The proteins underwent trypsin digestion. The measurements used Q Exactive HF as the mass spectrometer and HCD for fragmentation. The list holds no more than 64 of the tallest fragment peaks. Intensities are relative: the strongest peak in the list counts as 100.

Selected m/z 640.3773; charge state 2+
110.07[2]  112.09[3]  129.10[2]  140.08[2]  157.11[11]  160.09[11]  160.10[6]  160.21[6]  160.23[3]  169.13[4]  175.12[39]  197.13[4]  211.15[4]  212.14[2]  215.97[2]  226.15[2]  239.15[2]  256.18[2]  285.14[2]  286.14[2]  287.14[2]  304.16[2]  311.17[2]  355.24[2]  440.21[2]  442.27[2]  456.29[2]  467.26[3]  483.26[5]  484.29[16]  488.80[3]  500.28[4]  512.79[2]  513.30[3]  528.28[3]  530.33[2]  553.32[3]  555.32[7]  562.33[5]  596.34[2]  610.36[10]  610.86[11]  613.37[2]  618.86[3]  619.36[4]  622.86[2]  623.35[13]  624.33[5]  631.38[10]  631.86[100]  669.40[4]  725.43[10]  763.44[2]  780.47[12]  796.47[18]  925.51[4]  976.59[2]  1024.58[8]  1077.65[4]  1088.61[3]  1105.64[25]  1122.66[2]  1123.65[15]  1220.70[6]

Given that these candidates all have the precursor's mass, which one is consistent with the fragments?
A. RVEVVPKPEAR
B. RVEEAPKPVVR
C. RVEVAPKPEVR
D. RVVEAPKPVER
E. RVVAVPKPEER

The answer is RVVEAPKPVER, option D.

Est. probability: 0.99
Peak labels:
112.09	imm. R-NH3
157.11	y1-H2O+
169.13	internal PV-CO
175.12	y1+
197.13	internal PV
226.15	internal PK
239.15	b2-NH3+
256.18	b2+
287.14	y2-NH3+
304.16	y2+
355.24	b3+
456.29	a4+
467.26	b4-NH3+
483.26	y4-NH3+
484.29	b4+
488.80	b9++
500.28	y4+
512.79	y9++
553.32	b10++
555.32	b5+
562.33	y10++
610.36	y5-H2O+
631.38	precursor-H2O++
631.86	precursor-NH3++
725.43	y6+
763.44	b7-NH3+
780.47	b7+
796.47	y7+
925.51	y8+
976.59	b9+
1024.58	y9+
1077.65	a10+
1088.61	b10-NH3+
1105.64	b10+
1123.65	y10+